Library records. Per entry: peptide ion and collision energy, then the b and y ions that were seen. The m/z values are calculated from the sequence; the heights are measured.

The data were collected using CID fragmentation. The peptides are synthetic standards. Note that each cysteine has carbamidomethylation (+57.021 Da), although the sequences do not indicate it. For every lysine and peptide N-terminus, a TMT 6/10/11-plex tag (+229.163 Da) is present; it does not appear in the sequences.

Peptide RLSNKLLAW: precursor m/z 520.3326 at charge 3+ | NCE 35
193.639 : 4 = b1²⁺
205.097 : 29 = y1
276.134 : 18 = y2
293.697 : 4 = b3²⁺
350.719 : 7 = b4²⁺
386.271 : 9 = b1
389.218 : 4 = y3
430.284 : 13 = y5²⁺
487.305 : 7 = y6²⁺
499.355 : 78 = b2
502.302 : 98 = y4
529.348 : 16 = b5²⁺
530.821 : 4 = y7²⁺
585.890 : 31 = b6²⁺
586.387 : 67 = b3
587.363 : 4 = y8²⁺
642.432 : 100 = b7²⁺
677.950 : 73 = b8²⁺
700.430 : 25 = b4
859.560 : 4 = y5

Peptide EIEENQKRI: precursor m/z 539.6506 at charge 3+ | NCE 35
359.213 : 7 = b1
387.263 : 15 = y4²⁺
444.285 : 74 = y5²⁺
472.297 : 15 = b2
508.806 : 56 = y6²⁺
573.327 : 11 = y7²⁺
601.339 : 37 = b3
629.869 : 15 = y8²⁺
665.374 : 22 = b7²⁺
730.382 : 100 = b4

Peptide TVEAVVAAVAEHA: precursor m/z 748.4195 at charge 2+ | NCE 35
227.114 : 17 = y2
331.218 : 5 = b1
356.156 : 9 = y3
427.194 : 21 = y4
430.286 : 6 = b2
433.740 : 2 = y9²⁺
526.262 : 13 = y5
559.329 : 36 = b3
583.314 : 3 = y12²⁺
597.299 : 10 = y6
630.366 : 25 = b4
668.336 : 18 = y7
703.896 : 100 = b12²⁺
729.434 : 57 = b5
767.405 : 7 = y8
828.503 : 56 = b6
866.473 : 8 = y9
899.540 : 55 = b7
937.510 : 8 = y10
970.577 : 91 = b8
1066.553 : 6 = y11
1069.646 : 75 = b9
1140.683 : 44 = b10
1165.621 : 5 = y12
1269.725 : 88 = b11

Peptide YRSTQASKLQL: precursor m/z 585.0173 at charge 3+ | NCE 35
260.160 : 10 = y2
275.171 : 30 = b2²⁺
318.687 : 20 = b3²⁺
369.211 : 20 = b4²⁺
393.234 : 20 = b1
433.240 : 40 = b5²⁺
468.759 : 30 = b6²⁺
512.275 : 40 = b7²⁺
549.335 : 40 = b2
559.343 : 20 = y8²⁺
680.909 : 20 = y10²⁺
690.904 : 80 = b8²⁺
730.502 : 50 = y4
737.414 : 20 = b4
747.446 : 100 = b9²⁺
811.475 : 50 = b10²⁺
817.534 : 70 = y5
888.572 : 50 = y6
936.510 : 10 = b6
1016.630 : 10 = y7
1023.542 : 10 = b7
1117.678 : 10 = y8

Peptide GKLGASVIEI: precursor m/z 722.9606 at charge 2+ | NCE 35
443.300 : 8 = b5²⁺
473.297 : 3 = y4
486.816 : 41 = b6²⁺
536.350 : 61 = b7²⁺
579.868 : 5 = y9²⁺
592.892 : 71 = b8²⁺
644.450 : 7 = b2
657.413 : 100 = b9²⁺
757.534 : 2 = b3
814.555 : 1 = b4
885.592 : 4 = b5
972.624 : 3 = b6
1071.693 : 7 = b7
1158.729 : 1 = y9
1184.777 : 5 = b8

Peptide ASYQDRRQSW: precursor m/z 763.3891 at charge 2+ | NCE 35
301.207 : 3 = b1
366.699 : 1 = y5²⁺
388.239 : 2 = b2
551.303 : 2 = b3
553.799 : 8 = b7²⁺
569.773 : 1 = y8²⁺
576.289 : 8 = y4
613.289 : 3 = y9²⁺
617.828 : 6 = b8²⁺
661.344 : 54 = b9²⁺
679.361 : 5 = b4
732.390 : 86 = y5
794.388 : 100 = b5
847.417 : 1 = y6
950.489 : 3 = b6

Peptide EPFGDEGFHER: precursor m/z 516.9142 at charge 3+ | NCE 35
175.119 : 10 = y1
221.114 : 19 = y3²⁺
294.648 : 10 = y4²⁺
304.162 : 23 = y2
323.159 : 28 = y5²⁺
359.213 : 22 = b1
387.680 : 58 = y6²⁺
441.220 : 47 = y3
445.194 : 15 = y7²⁺
456.266 : 25 = b2
473.704 : 16 = y8²⁺
588.289 : 21 = y4
595.765 : 14 = y10²⁺
603.334 : 32 = b3
623.291 : 15 = b9²⁺
645.310 : 56 = y5
660.355 : 27 = b4
687.812 : 27 = b10²⁺
774.353 : 15 = y6
775.382 : 100 = b5
889.380 : 4 = y7
904.425 : 14 = b6
946.401 : 8 = y8
961.446 : 19 = b7
1108.515 : 7 = b8

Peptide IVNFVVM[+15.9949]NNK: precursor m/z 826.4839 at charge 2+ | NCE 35
343.254 : 65 = b1
376.276 : 26 = y1
442.323 : 65 = b2
490.319 : 21 = y2
556.366 : 56 = b3
604.362 : 38 = y3
605.826 : 15 = y8²⁺
703.434 : 65 = b4
751.397 : 50 = y4
802.502 : 100 = b5
850.465 : 59 = y5
901.571 : 79 = b6
949.534 : 35 = y6
1048.606 : 21 = b7
1096.602 : 24 = y7
1162.649 : 12 = b8
1210.645 : 56 = y8
1276.692 : 12 = b9
1309.714 : 56 = y9

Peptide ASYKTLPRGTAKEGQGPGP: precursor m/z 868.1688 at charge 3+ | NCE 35
270.145 : 6 = y3
301.207 : 9 = b1
327.166 : 6 = y4
388.239 : 6 = b2
455.225 : 6 = y5
505.308 : 17 = b5²⁺
512.246 : 6 = y6
551.303 : 6 = b3
561.850 : 31 = b6²⁺
688.427 : 77 = b8²⁺
692.381 : 17 = y12²⁺
716.937 : 40 = b9²⁺
740.907 : 34 = y13²⁺
767.461 : 17 = b10²⁺
797.449 : 11 = y14²⁺
802.980 : 11 = b11²⁺
847.973 : 37 = y15²⁺
908.561 : 14 = b4
981.609 : 26 = b12²⁺
998.547 : 11 = y8
1009.608 : 20 = b5
1026.602 : 14 = y16²⁺
1046.130 : 86 = b13²⁺
1069.584 : 9 = y9
1074.641 : 31 = b14²⁺
1108.134 : 26 = y17²⁺
1122.692 : 29 = b6
1138.670 : 71 = b15²⁺
1151.650 : 69 = y18²⁺
1167.181 : 83 = b16²⁺
1170.632 : 11 = y10
1215.707 : 100 = b17²⁺
1227.653 : 20 = y11
1480.807 : 9 = y13